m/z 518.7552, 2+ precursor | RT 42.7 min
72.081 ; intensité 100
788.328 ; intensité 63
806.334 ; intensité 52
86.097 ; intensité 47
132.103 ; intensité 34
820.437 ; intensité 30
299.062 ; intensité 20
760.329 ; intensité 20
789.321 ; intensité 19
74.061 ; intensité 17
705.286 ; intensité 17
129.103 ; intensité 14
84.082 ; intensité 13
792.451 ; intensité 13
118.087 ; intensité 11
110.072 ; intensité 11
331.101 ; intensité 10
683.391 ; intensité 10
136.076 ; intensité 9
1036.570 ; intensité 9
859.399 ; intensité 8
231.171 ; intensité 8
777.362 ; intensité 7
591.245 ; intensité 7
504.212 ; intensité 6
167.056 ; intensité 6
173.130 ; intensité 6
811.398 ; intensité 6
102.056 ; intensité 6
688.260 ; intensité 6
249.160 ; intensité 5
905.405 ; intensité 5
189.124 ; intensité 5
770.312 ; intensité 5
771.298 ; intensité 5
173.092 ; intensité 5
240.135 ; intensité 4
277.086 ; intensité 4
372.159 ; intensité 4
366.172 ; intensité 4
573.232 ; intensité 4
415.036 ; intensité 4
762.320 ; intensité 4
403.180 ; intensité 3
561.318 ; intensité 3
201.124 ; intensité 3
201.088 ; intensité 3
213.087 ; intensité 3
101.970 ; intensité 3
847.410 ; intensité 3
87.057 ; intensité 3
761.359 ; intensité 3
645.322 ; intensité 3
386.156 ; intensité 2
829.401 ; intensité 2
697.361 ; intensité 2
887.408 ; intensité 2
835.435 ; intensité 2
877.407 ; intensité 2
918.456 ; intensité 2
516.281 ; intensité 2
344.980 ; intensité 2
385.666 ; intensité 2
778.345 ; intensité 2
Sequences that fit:
- KEMDSNTVI: firm
Modified residues: none; Error: +5.0 ppm; Matched intensity: 59%; Backbone bonds with an ion: 5 of 8; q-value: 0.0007; Protein: Fanconi anemia group C protein (FANCC, Q00597); Residues: 53-61; Taxon: Homo sapiens; Neutral mass: 1035.496 Da
Annotated peaks:
72.08: Imm-V
788.33: b(7)-18
806.33: b(7)
86.10: Imm-L/I
132.10: y(1)
74.06: Imm-T
705.29: b(6)
84.08: Imm-K-17
231.17: y(2)
591.25: b(5)
504.21: b(4)
173.13: internal TV-28
102.06: Imm-E
688.26: b(6)-17
905.41: b(8)
240.14: b(2)-18
372.16: b(3)-17
573.23: b(5)-18
201.12: internal TV
87.06: Imm-N
761.36: y(7)-18
877.41: a(8)
778.35: a(7)

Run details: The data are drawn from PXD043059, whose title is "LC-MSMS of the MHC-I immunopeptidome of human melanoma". The sample was obtained from Homo sapiens. The sample: extract: MHC class I immunoprecipitated peptides. Protease: none. Tandem mass spectra were obtained on orbitrap.